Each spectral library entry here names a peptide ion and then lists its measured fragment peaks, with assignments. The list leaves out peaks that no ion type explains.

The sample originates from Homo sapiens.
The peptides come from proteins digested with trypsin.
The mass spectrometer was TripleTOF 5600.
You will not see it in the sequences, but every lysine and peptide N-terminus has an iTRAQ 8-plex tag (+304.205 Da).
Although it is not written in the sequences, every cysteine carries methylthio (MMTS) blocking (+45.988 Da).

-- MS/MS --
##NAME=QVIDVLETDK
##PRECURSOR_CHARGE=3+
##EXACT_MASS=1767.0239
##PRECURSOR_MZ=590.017
|n|m/z|intensità|assegnazione|
|-----|-----|-----|-----|
|1|305.213|22|intact tag|
|2|433.271|60|b1|
|3|451.319|100|y1|
|4|532.336|27|b2|
|5|566.350|19|y2|
|6|645.425|11|b3|
|7|667.385|24|y3|
|8|732.453|38|a4|
|9|760.451|79|b4|
|10|859.523|36|b5|
Reliability: 0.99

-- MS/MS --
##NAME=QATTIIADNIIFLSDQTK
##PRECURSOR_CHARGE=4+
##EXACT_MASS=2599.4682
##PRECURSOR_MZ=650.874
|n|m/z|intensità|assegnazione|
|-----|-----|-----|-----|
|1|230.078|43|int. DN|
|2|233.165|35|int. IF-CO|
|3|261.160|44|int. IF|
|4|301.115|38|int. ADN|
|5|305.211|16|intact tag|
|6|433.265|92|b1|
|7|451.314|91|y1|
|8|476.318|11|a2|
|9|504.310|31|b2|
|10|552.363|88|y2|
|11|587.354|22|b3-H2O|
|12|605.363|25|b3|
|13|680.432|20|y3|
|14|688.396|100|b4-H2O|
|15|706.404|60|b4|
|16|795.447|30|y4|
|17|801.479|17|b5-H2O|
|18|819.490|62|b5|
|19|864.469|20|y5-H2O|
|20|865.448|11|y5-NH3|
|21|882.483|46|y5|
|22|932.563|25|b6|
|23|995.570|21|y6|
|24|1232.673|15|b9|
|25|1345.747|18|b10|
Reliability: 0.99

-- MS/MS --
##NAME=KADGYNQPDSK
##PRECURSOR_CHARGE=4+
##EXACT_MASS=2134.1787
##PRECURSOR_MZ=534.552
|n|m/z|intensità|assegnazione|
|-----|-----|-----|-----|
|1|136.076|100|imm. Y|
|2|305.212|53|intact tag|
|3|369.258|60|b1(2+)|
|4|375.714|12|y4(2+)|
|5|404.781|28|b2(2+)|
|6|451.319|61|y1|
|7|490.805|43|b4(2+)|
|8|538.346|80|y2|
|9|635.372|12|y3-H2O|
|10|653.378|47|y3|
|11|693.383|13|b7(2+)|
|12|732.419|17|y4-H2O|
|13|750.429|58|y4|
|14|923.572|69|b3|
|15|1115.663|15|a5|
|16|1143.655|28|b5|
|17|1257.696|44|b6|
Reliability: 0.99